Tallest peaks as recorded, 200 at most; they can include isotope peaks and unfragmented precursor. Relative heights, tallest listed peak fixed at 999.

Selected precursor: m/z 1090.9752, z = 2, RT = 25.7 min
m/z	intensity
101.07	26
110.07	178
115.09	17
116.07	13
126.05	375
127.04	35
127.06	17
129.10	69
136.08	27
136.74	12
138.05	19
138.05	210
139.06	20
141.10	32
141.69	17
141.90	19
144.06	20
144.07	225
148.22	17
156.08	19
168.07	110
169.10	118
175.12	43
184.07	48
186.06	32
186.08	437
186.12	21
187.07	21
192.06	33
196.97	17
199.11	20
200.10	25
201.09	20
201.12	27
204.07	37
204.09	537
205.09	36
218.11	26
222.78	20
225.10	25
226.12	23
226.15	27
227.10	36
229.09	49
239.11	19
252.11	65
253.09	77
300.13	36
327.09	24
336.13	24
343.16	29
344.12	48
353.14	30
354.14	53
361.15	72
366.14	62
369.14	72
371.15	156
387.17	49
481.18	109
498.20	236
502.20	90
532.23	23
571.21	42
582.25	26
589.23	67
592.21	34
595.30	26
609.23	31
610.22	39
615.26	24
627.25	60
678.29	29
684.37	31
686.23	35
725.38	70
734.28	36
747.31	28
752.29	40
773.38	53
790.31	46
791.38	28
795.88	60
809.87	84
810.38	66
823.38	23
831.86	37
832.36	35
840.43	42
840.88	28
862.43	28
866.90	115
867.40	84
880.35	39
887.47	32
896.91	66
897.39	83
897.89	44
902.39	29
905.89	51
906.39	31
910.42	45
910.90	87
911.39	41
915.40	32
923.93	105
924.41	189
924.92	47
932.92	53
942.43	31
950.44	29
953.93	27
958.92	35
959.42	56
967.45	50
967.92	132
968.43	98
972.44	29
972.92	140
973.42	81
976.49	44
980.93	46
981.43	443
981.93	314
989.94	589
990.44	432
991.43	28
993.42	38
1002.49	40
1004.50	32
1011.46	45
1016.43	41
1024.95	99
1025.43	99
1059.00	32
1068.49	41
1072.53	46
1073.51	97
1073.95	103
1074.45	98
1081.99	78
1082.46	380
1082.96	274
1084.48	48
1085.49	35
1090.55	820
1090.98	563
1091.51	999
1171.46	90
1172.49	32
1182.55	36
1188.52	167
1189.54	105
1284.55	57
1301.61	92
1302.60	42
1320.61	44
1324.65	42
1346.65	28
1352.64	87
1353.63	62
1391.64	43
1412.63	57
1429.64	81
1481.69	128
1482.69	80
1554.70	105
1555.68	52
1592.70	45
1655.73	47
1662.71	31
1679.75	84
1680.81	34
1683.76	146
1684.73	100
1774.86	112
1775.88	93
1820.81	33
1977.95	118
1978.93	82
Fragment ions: 101.07 (Imm-Q) | 110.07 (Imm-H) | 136.08 (Imm-Y) | 141.10 (int. PA-28) | 169.10 (int. PA) | 229.09 (y2-18) | 252.11 (int. HN) | 343.16 (a4) | 344.12 (y3-17) | 353.14 (b4-18) | 361.15 (y3) | 371.15 (b4) | 387.17 (int. PAMS) | 481.18 (y4-17) | 498.20 (y4) | 502.20 (b5) | 571.21 (b6-18) | 589.23 (b6) | 609.23 (y5-18) | 610.22 (y5-17) | 627.25 (y5) | 678.29 (int. PAMSYQ) | 734.28 (b7-18) | 752.29 (b7) | 790.31 (y6) | 831.86 (y14-17^2) | 832.36 (y14-17^2+i) | 880.35 (b8) | 896.91 (y15-18^2) | 897.39 (y15-17^2) | 897.89 (y15-17^2+i) | 902.39 (b16-17^2) | 905.89 (y15^2) | 906.39 (y15^2+i) | 910.90 (b16^2) | 932.92 (y16-17^2) | 958.92 (b17-18^2) | 959.42 (b17-17^2) | 967.92 (b17^2) | 968.43 (b17^2+i) | 980.93 (y17-18^2) | 981.43 (y17-17^2) | 981.93 (y17-17^2+i) | 989.94 (y17^2) | 990.44 (y17^2+i) | 993.42 (b9) | 1016.43 (b18-17^2) | 1024.95 (b18^2) | 1082.46 (precursor-17^2) | 1082.96 (precursor-17^2+i) | 1090.98 (precursor^2) | 1188.52 (y10) | 1284.55 (y11-17) | 1301.61 (y11) | 1302.60 (b12-18) | 1320.61 (b12) | 1391.64 (b13) | 1412.63 (y12-17) | 1429.64 (y12) | 1554.70 (b14) | 1592.70 (y13) | 1662.71 (y14-17) | 1679.75 (y14) | 1683.76 (b15) | 1820.81 (b16)
Proposed sequence: SDPAMSYQIGRNAYEHNNN (0.99)
Chemical formula: C90H133N29O33S
Monoisotopic mass: 2179.9341 Da
Cleavages seen: 14 of 18
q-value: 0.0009

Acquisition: Species sampled: Diaphorina citri. The peptides under study were measured in the absence of a protease digestion step. Instrument used: Orbitrap Fusion Lumos.